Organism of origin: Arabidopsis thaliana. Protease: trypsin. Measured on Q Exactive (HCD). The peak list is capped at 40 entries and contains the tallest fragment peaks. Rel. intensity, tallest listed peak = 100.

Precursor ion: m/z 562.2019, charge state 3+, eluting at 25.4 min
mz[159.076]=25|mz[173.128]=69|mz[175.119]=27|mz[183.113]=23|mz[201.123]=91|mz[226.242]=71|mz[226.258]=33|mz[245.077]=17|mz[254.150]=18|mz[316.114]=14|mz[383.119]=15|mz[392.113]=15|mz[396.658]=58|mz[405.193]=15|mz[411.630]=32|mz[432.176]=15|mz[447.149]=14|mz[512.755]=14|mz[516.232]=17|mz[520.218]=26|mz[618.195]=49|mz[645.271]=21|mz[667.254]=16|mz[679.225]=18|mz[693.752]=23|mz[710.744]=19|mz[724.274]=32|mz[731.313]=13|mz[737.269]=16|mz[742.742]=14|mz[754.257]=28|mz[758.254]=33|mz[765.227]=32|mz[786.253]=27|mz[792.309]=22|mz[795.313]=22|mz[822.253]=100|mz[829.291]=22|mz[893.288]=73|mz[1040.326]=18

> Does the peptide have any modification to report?
Yes. Modification(s): oxidation on M10, oxidation on M12 and phosphorylation on T13.

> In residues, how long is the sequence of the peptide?
14 amino acid residues.

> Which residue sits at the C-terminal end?
Arginine (R)

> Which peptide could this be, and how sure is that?
ISSEDEMAGM(+15.99)DM(+15.99)T(+79.97)R [0.99]

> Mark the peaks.
822.253 y6
201.123 b2
893.288 y7
173.128 a2
618.195 y4
758.254 y6-64
765.227 y5
724.274 y6-98
411.630 y6^2
754.257 y13-64^2
786.253 y13^2
175.119 y1
520.218 y4-98
693.752 y12-98^2
183.113 b2-18
792.309 b7
829.291 y7-64
795.313 y7-98
710.744 y12-64^2
245.077 ED internal
737.269 y13-98^2
667.254 y5-98
405.193 y3-98
383.119 y5^2
742.742 y12^2
447.149 y7^2

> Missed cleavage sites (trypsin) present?
There are none.

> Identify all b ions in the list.
b2 and b7.

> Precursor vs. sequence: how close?
Referenced to the computed m/z of 562.2015, the error is +0.7 ppm.

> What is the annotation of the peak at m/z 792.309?
The peak at m/z 792.309 comes from b7, that is, the first 7 residues (ISSEDEM), charge 1+.